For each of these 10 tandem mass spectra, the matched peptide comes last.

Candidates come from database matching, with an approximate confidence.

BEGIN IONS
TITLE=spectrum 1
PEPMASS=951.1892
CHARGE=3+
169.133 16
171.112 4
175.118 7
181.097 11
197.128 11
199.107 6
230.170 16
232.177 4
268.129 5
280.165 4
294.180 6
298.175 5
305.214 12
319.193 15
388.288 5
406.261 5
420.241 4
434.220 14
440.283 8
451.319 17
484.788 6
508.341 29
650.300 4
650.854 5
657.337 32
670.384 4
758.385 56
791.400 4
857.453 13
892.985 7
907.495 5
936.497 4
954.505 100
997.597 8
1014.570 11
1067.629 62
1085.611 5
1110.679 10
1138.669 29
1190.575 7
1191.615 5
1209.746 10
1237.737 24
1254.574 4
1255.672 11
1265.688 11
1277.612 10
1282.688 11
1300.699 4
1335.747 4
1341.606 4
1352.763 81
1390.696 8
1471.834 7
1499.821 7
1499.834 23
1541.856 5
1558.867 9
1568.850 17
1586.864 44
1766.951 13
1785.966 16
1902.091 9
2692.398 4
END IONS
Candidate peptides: {"[+304.2071]-TK[+304.2071]NDAVDFSPTLPVTC[+45.9877]GK[+304.2071]": "90%"}
Fragment annotation: y1 +K[+304.2071] = 451.319; y2 +G = 508.341; y3 +C[+45.9877] = 657.337; y4 +T = 758.385; y5 +V = 857.453; y6 +P = 954.505; y9 +PTL = 1265.688; b1 +[+304.2071]-T = 406.261; b4 +K[+304.2071]ND = 1067.629; b5 +A = 1138.669; b6 +V = 1237.737; b7 +D = 1352.763; b8 +F = 1499.834; b9 +S = 1586.864; b11++ +PT = 892.985; y6-H2O = 936.497; b7-NH3 = 1335.747; b9-H2O = 1568.850; b11-H2O = 1766.951; a5 = 1110.679; a6 = 1209.746; a8 = 1471.834; a9 = 1558.867; internal PV-CO = 169.133; internal AV = 171.112; internal PT-H2O = 181.097; internal PV = 197.128; internal PT = 199.107; internal PVT-H2O = 280.165; internal PVT = 298.175; whole tag = 305.214

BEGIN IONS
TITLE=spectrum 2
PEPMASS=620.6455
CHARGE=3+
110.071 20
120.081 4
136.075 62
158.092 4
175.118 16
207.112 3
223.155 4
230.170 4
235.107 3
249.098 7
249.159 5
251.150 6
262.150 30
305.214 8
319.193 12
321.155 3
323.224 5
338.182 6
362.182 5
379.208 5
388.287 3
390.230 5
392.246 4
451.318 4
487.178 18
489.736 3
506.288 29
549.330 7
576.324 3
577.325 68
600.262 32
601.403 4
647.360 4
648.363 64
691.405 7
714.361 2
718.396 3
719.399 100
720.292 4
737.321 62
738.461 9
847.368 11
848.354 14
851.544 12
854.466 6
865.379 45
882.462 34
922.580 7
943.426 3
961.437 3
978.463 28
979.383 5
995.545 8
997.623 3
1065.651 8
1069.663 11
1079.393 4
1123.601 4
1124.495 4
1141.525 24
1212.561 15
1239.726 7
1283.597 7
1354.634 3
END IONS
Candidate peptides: {"[+304.2071]-SNAAAYLQHLC[+45.9877]YR": "90%"}
Fragment annotation: y1 +R = 175.118; y2 +Y = 338.182; y3 +C[+45.9877] = 487.178; y4 +L = 600.262; y5 +H = 737.321; y6 +Q = 865.379; y7 +L = 978.463; y7++ = 489.736; y8 +Y = 1141.525; y9 +A = 1212.561; y10 +A = 1283.597; y11 +A = 1354.634; b1 +[+304.2071]-S = 392.246; b2 +N = 506.288; b3 +A = 577.325; b4 +A = 648.363; b5 +A = 719.399; b6 +Y = 882.462; b7 +L = 995.545; b8 +Q = 1123.601; y1-NH3 = 158.092; y2-NH3 = 321.155; y5-NH3 = 720.292; y6-NH3 = 848.354; y7-NH3 = 961.437; y8-NH3 = 1124.495; a3 = 549.330; a5 = 691.405; a6 = 854.466; internal AY-CO = 207.112; internal HL-CO = 223.155; internal AY = 235.107; internal HL = 251.150; internal LQH = 379.208; immonium H = 110.071; immonium Y = 136.075; whole tag = 305.214

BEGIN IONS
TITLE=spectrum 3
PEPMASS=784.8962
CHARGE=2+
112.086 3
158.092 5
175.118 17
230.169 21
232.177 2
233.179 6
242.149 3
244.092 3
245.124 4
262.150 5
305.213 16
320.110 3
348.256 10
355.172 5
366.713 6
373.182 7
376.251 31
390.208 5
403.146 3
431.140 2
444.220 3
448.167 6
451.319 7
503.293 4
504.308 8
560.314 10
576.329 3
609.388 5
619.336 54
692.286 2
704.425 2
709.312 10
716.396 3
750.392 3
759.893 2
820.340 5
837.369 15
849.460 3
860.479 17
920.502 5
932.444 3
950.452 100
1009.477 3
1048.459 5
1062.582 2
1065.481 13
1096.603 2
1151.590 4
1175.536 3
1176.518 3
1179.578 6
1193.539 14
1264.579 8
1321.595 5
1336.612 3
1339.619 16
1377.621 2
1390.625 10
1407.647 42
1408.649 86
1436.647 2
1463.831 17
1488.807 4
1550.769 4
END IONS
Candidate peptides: {"[+304.2071]-AQDIQC[+45.9877]GLQSR": "90%"}
Fragment annotation: y1 +R = 175.118; y2 +S = 262.150; y3 +Q = 390.208; y4 +L = 503.293; y5 +G = 560.314; y6 +C[+45.9877] = 709.312; y7 +Q = 837.369; y8 +I = 950.452; y9 +D = 1065.481; y10 +Q = 1193.539; b1 +[+304.2071]-A = 376.251; b2 +Q = 504.308; b3 +D = 619.336; b5 +IQ = 860.479; b6 +C[+45.9877] = 1009.477; b8 +GL = 1179.578; y1-NH3 = 158.092; y2-NH3 = 245.124; y3-NH3 = 373.182; y6-NH3 = 692.286; y7-NH3 = 820.340; y8-H2O = 932.444; y9-NH3 = 1048.459; y10-H2O = 1175.536; y10-NH3 = 1176.518; a1 = 348.256; a8 = 1151.590; internal IQ = 242.149; internal QD = 244.092; internal C[+45.9877]GL = 320.110; internal IQC[+45.9877]G = 448.167; immonium R-NH3 = 112.086; whole tag = 305.213

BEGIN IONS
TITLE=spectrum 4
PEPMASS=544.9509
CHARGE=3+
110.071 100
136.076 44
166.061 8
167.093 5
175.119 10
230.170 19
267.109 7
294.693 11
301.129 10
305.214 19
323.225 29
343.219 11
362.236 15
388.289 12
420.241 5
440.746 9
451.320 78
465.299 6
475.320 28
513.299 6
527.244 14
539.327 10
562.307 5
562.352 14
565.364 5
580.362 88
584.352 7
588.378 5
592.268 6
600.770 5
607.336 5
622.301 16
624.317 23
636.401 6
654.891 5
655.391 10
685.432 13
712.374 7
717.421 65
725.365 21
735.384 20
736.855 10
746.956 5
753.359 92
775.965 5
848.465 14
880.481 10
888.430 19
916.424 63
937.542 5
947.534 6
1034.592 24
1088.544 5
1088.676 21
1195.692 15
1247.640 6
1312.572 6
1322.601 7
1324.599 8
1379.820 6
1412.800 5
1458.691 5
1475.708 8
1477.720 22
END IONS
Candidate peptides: {"[+304.2071]-GIC[+45.9877]EYHEK[+304.2071]": "90%"}
Fragment annotation: y1 +K[+304.2071] = 451.320; y2 +E = 580.362; y3 +H = 717.421; y4 +Y = 880.481; y4++ = 440.746; b1 +[+304.2071]-G = 362.236; b2 +I = 475.320; b3 +C[+45.9877] = 624.317; b4 +E = 753.359; b5 +Y = 916.424; b6++ +H = 527.244; y2-H2O = 562.352; a4 = 725.365; a5 = 888.430; internal HE = 267.109; internal YH = 301.129; immonium H = 110.071; immonium Y = 136.076; whole tag = 305.214

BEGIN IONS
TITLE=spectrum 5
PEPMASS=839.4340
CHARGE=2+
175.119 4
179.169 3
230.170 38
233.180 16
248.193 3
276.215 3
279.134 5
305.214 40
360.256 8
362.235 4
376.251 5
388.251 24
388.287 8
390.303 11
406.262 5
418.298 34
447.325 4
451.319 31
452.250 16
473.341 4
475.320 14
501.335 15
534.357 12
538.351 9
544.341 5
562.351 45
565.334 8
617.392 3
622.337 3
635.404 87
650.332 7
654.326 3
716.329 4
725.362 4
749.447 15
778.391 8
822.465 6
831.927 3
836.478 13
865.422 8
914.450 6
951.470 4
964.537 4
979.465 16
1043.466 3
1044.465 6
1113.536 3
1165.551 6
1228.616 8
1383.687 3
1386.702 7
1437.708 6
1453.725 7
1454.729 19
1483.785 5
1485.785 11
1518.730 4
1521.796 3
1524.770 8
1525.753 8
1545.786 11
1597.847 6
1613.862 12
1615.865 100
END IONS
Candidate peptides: {"[+304.2071]-M[+15.9949]LC[+45.9877]QSNPSK[+304.2071]": "90%"}
Fragment annotation: y1 +K[+304.2071] = 451.319; y2 +S = 538.351; y3 +P = 635.404; y4 +N = 749.447; y5 +S = 836.478; y6 +Q = 964.537; y7 +C[+45.9877] = 1113.536; b1 +[+304.2071]-M[+15.9949] = 452.250; b2 +L = 565.334; b6 = 1043.466; y3-H2O = 617.392; b2-CH4SO = 501.335; b3-CH4SO = 650.332; b4-CH4SO = 778.391; b5-CH4SO = 865.422; b6-CH4SO = 979.465; whole tag = 305.214

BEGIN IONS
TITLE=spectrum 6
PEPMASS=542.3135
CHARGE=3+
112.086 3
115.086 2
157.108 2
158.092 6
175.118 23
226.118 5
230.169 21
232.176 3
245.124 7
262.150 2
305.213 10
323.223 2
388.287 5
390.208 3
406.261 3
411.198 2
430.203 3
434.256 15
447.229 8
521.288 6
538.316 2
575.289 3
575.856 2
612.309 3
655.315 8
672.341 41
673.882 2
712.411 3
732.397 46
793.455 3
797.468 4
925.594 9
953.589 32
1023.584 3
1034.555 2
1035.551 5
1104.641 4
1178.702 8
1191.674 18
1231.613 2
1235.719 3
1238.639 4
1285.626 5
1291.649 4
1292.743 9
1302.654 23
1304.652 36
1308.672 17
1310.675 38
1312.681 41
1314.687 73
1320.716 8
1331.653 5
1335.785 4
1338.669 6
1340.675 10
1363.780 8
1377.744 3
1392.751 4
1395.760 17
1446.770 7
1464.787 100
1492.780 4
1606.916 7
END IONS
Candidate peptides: {"[TMTpro]-ESK[TMTpro]PQGGASR": "99%"}
Fragment annotation: y1 +R = 175.118; y2 +S = 262.150; y4 +GA = 390.208; y5 +G = 447.229; y6 +Q = 575.289; y7 +P = 672.341; y8 +K[TMTpro] = 1104.641; y9 +S = 1191.674; b1 +[TMTpro]-E = 434.256; b2 +S = 521.288; b3 +K[TMTpro] = 953.589; b5 +PQ = 1178.702; b6 +G = 1235.719; b7 +G = 1292.743; b8 +A = 1363.780; y1-H2O = 157.108; y1-NH3 = 158.092; y2-NH3 = 245.124; y5-NH3 = 430.203; y7-NH3 = 655.315; b8-NH3++ = 673.882; a1 = 406.261; a3 = 925.594; a8 = 1335.785; internal PQGGA = 411.198; immonium R-NH3 = 112.086; whole tag = 305.213

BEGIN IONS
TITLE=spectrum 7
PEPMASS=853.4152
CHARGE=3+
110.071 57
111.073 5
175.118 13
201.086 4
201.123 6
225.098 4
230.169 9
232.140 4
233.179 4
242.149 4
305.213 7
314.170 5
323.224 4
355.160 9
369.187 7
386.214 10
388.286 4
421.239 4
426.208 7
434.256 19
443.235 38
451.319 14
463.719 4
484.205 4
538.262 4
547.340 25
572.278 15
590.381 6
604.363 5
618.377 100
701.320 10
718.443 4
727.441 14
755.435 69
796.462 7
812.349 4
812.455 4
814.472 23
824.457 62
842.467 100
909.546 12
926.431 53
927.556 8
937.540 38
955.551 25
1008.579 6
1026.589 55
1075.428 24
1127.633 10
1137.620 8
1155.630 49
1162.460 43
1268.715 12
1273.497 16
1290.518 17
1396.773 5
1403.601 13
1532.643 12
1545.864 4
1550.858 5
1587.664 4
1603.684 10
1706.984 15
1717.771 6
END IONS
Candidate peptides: {"[+304.2071]-ELAHSLAELQSC[+45.9877]PQEEGPGGR": "90%"}
Fragment annotation: y1 +R = 175.118; y2 +G = 232.140; y4 +PG = 386.214; y5 +G = 443.235; y6 +E = 572.278; y7 +E = 701.320; y9 +PQ = 926.431; y9++ = 463.719; y10 +C[+45.9877] = 1075.428; y11 +S = 1162.460; y12 +Q = 1290.518; y13 +L = 1403.601; y14 +E = 1532.643; y15 +A = 1603.684; b1 +[+304.2071]-E = 434.256; b2 +L = 547.340; b3 +A = 618.377; b4 +H = 755.435; b5 +S = 842.467; b6 +L = 955.551; b7 +A = 1026.589; b8 +E = 1155.630; b9 +L = 1268.715; b10 +Q = 1396.773; y4-NH3 = 369.187; y5-NH3 = 426.208; y8-NH3 = 812.349; y12-NH3 = 1273.497; b5-H2O = 824.457; b6-H2O = 937.540; b7-H2O = 1008.579; b8-H2O = 1137.620; a3 = 590.381; a4 = 727.441; a5 = 814.472; a6 = 927.556; a8 = 1127.633; internal AE = 201.086; internal SL = 201.123; internal HS = 225.098; internal LQ = 242.149; internal LAE = 314.170; internal PQE = 355.160; internal PQEE = 484.205; immonium H = 110.071; whole tag = 305.213; immonium H isotope = 111.073

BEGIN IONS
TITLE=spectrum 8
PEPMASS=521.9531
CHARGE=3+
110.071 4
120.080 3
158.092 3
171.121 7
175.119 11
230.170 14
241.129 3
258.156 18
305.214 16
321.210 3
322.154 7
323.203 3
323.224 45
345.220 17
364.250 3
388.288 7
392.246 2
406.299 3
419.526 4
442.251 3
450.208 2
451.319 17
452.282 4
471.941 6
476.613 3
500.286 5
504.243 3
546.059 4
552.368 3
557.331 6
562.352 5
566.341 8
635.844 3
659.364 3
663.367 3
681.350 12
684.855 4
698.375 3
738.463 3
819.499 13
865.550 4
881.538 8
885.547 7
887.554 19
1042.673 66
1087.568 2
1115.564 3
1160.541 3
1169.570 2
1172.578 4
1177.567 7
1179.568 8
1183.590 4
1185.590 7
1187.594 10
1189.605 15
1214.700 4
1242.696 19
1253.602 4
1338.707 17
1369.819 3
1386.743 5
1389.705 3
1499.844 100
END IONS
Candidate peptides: {"[TMTpro]-FNDK[TMTpro]EM[Oxidation]R": "90%"}
Fragment annotation: y1 +R = 175.119; y2 +M[Oxidation] = 322.154; y4++ +K[TMTpro]E = 442.251; b1 +[TMTpro]-F = 452.282; b3 +ND = 681.350; b4++ +K[TMTpro] = 557.331; b5 +E = 1242.696; y1-NH3 = 158.092; y2-CH4SO = 258.156; y4-CH4SO = 819.499; a5 = 1214.700; immonium F = 120.080; whole tag = 305.214

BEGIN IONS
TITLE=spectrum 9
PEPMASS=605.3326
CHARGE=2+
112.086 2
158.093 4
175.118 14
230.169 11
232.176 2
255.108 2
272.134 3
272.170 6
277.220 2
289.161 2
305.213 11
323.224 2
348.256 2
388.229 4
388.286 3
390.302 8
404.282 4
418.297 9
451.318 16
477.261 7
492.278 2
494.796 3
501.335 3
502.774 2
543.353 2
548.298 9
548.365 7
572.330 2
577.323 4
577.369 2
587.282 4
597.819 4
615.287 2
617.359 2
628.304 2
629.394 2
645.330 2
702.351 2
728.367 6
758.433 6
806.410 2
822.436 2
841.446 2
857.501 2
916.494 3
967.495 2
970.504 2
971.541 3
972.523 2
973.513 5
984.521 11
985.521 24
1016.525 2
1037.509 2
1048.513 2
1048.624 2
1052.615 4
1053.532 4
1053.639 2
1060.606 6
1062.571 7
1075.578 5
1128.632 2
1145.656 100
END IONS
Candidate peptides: {"[TMTpro]-LM[Oxidation]QEVNR": "90%"}
Fragment annotation: y1 +R = 175.118; y2 +N = 289.161; y3 +V = 388.229; y5 +QE = 645.330; b1 +[TMTpro]-L = 418.297; b4 +M[Oxidation]QE = 822.436; y1-NH3 = 158.093; y2-NH3 = 272.134; y5-NH3 = 628.304; y6-CH4SO = 728.367; b2-CH4SO = 501.335; b3-CH4SO = 629.394; b4-CH4SO = 758.433; b5-CH4SO = 857.501; b6-CH4SO = 971.541; a1 = 390.302; immonium R-NH3 = 112.086; whole tag = 305.213

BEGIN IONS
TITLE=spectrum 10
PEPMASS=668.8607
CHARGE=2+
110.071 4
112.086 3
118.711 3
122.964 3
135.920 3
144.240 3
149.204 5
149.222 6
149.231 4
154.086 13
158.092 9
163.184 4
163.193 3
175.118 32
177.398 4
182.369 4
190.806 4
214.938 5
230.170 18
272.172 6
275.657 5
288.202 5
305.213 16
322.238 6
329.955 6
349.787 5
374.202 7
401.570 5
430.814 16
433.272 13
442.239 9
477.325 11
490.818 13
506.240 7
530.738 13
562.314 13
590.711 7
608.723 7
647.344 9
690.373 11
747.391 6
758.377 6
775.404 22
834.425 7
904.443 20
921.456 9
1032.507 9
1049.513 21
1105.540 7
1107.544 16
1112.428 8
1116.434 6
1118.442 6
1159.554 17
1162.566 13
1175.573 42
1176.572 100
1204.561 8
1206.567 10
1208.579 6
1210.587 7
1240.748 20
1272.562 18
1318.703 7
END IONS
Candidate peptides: {"[TMTpro]-QEQGSSQIR": "99%"}
Fragment annotation: y1 +R = 175.118; y2 +I = 288.202; y6 = 647.344; y7 +Q = 775.404; y8 +E = 904.443; b1 +[TMTpro]-Q = 433.272; b2 +E = 562.314; b3 +Q = 690.373; b4 +G = 747.391; b5 +S = 834.425; b6 +S = 921.456; b7 +Q = 1049.513; y1-NH3 = 158.092; y7-NH3 = 758.377; immonium R-NH3 = 112.086; whole tag = 305.213

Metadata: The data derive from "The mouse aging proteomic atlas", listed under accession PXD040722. Sample organism: Mus musculus. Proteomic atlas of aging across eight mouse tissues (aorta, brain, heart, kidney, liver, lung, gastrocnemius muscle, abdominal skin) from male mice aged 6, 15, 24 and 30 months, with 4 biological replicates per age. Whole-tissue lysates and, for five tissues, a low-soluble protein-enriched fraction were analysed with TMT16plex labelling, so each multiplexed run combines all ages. Digested with trypsin. Mass spectrometer: Orbitrap Fusion Lumos.